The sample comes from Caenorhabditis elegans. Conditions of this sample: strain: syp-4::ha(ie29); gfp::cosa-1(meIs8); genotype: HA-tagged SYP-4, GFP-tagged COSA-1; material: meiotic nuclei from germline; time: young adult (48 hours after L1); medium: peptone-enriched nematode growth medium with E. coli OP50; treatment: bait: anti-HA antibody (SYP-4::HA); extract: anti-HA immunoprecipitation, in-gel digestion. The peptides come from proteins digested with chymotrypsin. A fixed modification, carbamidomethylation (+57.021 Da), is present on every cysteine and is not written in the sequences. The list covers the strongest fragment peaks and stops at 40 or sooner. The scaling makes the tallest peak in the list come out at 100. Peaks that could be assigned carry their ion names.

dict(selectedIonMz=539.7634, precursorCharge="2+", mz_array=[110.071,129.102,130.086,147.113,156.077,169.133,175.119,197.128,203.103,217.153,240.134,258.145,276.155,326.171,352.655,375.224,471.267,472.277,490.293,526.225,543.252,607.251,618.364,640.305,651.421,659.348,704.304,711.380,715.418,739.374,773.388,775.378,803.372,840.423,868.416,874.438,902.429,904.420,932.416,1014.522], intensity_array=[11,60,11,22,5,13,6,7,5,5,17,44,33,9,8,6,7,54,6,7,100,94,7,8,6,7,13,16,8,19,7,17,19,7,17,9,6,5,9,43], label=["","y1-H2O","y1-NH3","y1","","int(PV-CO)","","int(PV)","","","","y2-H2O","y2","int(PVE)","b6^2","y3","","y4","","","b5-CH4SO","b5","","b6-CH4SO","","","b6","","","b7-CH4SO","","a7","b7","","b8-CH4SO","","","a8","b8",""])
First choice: RSTM(ox)DPVEK
Posterior probability: 0.99
Chemical formula: C43H75N13O17S
Precursor error: -0.2 ppm
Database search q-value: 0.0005
Order taken from the database: R1-D5